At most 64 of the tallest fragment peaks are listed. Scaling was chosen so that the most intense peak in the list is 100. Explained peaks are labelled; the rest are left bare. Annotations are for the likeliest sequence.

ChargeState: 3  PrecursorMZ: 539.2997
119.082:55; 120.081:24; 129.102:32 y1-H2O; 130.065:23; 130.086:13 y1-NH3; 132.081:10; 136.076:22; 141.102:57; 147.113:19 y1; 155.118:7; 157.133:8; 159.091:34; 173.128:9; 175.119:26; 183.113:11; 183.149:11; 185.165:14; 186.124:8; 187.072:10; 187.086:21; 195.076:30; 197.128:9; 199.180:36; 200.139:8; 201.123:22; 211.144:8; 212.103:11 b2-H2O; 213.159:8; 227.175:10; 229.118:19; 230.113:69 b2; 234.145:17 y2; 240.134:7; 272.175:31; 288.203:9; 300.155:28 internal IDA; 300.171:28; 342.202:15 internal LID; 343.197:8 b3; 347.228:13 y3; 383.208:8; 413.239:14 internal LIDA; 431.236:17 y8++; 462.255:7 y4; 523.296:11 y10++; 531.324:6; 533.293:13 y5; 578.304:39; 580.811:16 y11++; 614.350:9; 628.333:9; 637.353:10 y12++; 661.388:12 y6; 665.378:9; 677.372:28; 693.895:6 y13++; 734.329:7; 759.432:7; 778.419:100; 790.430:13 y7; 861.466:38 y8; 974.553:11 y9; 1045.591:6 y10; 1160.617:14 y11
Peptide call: TQLIDAIAEKADLSK
Certainty: 99%
Other candidates: n/a
Elemental formula: C70H122N18O25
Theoretical neutral mass: 1614.8829 Da
Mass error: -3.4 ppm
Intensity explained: 34%
Backbone bonds with an ion: 13 of 14
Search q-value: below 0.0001
Protein's organism: Aliivibrio salmonicida
Precursor neutral mass: 1614.877 Da
Order not fixed by the main ion series: T1-Q2

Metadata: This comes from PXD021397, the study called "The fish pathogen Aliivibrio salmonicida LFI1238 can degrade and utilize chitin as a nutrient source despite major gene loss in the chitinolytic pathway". Source organism: Aliivibrio salmonicida LFI1238. Recorded for this sample: strain: LFI1238; medium: minimal medium with 1% beta-chitin as sole carbon source; time: mid-exponential phase. The protease used was trypsin. Instrument: Q Exactive, HCD.